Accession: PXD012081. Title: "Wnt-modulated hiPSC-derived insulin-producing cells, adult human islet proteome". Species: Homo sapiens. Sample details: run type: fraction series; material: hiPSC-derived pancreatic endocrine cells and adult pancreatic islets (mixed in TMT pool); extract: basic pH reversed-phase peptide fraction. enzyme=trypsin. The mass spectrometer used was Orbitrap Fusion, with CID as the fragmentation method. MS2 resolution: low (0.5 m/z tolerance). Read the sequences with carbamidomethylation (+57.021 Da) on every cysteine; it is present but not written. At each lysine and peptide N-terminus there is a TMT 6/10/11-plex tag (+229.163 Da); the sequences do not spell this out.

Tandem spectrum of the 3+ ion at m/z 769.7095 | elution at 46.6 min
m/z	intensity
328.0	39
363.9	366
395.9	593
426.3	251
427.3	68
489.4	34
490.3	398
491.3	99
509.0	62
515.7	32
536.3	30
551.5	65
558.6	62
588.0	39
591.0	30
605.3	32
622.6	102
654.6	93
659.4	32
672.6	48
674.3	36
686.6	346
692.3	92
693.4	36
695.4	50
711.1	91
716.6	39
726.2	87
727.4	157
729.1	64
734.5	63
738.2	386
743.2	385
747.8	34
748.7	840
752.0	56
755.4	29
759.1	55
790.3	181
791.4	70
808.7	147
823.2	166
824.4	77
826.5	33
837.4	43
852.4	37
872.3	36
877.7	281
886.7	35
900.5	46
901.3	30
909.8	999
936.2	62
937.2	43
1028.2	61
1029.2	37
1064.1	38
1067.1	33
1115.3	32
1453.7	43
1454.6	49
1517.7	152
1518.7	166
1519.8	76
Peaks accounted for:
- y4, 490.3
- y5, 605.3
- y6, 692.3
- y7, 823.2
- y12²⁺, 711.1
- y13, 1517.7
- b5, 790.3
- b5²⁺, 395.9
- b9²⁺, 622.6
- b10²⁺, 686.6
- b11²⁺, 743.2
- b12²⁺, 808.7
- b14²⁺, 909.8
- b17²⁺, 1067.1
- y6-H2O, 674.3
- y4+i, 491.3
- y6+i, 693.4
- b5+i, 791.4
- y7+i, 824.4
- y13+i, 1518.7
Candidates:
1. RAM(ox)ADPEVQQIMSDPAM(ox)R - very strong, 99%
Mods: oxidation on M3 and oxidation on M17
Theoretical neutral mass: 2306.1020 Da
Mass error: +2.0 ppm
Intensity explained: 51%
Bond coverage: 9 of 17
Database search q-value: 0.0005
Protein match: Stress-induced-phosphoprotein 1 (STIP1, P31948)
Position in protein: 488-505
Protein's organism: Homo sapiens
Neutral mass: 2306.107 Da
Order not shown by the fragments: R1-D5, E7-Q9, P15-M17